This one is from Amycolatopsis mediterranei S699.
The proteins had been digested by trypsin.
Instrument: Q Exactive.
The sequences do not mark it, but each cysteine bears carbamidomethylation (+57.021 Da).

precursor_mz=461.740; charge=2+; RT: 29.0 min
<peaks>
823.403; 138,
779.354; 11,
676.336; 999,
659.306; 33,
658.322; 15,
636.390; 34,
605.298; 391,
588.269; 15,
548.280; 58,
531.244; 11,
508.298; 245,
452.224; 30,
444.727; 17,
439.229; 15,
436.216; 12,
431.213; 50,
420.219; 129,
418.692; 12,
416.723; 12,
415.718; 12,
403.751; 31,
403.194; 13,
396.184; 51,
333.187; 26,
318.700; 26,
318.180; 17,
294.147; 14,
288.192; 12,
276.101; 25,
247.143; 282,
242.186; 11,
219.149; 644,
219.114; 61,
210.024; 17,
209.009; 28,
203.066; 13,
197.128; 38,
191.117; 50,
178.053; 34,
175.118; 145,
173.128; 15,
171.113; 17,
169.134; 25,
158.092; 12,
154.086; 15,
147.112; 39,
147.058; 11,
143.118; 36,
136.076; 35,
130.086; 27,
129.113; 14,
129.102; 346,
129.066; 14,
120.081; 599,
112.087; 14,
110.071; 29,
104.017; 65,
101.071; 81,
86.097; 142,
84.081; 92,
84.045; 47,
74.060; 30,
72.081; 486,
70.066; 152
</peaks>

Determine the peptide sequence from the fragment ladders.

The precursor sits at m/z 461.740 with charge 2+, so the neutral mass is 921.465 Da.

The y series goes from the C-terminus, and its starting value is water plus a proton (19.018):
y1 175.118: +156.100 = R
y3 333.187: +158.069 = a gap (could be A + S, or G + T, in either order)
y4 420.219: +87.032 = S
y5 548.280: +128.061 = Q
y6 605.298: +57.018 = G
y7 676.336: +71.038 = A
y8 823.403: +147.067 = F
Interval from the last y ion to the full peptide (MH+): 99.07 = V

b ions, from the N-terminus, starting at a proton (1.007):
b2 247.143: +246.136 = a gap (could be F + V, in either order)
b3 318.180: +71.037 = A

From these steps alone: VFAGQS{158.069}R.

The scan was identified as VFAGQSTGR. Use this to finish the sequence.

158.069 = TG (calculated 158.069)
Its calculated mass is 921.467 Da, and the precursor gives 921.465.

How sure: confident, 99%
Interpreted peaks: imm. V = 72.08; imm. T = 74.06; imm. Q-NH3 = 84.05; imm. Q = 101.07; imm. R-NH3 = 112.09; imm. F = 120.08; int AG = 129.07; imm. R = 129.11; y1-NH3 = 158.09; y1 = 175.12; int FA-CO = 191.12; int FA = 219.11; a2 = 219.15; b2 = 247.14; y6-H2O^2 = 294.15; b3 = 318.18; y3 = 333.19; y4-NH3 = 403.19; y4 = 420.22; y5 = 548.28; y6-NH3 = 588.27; y6 = 605.30; y7-H2O = 658.32; y7-NH3 = 659.31; y7 = 676.34; y8 = 823.40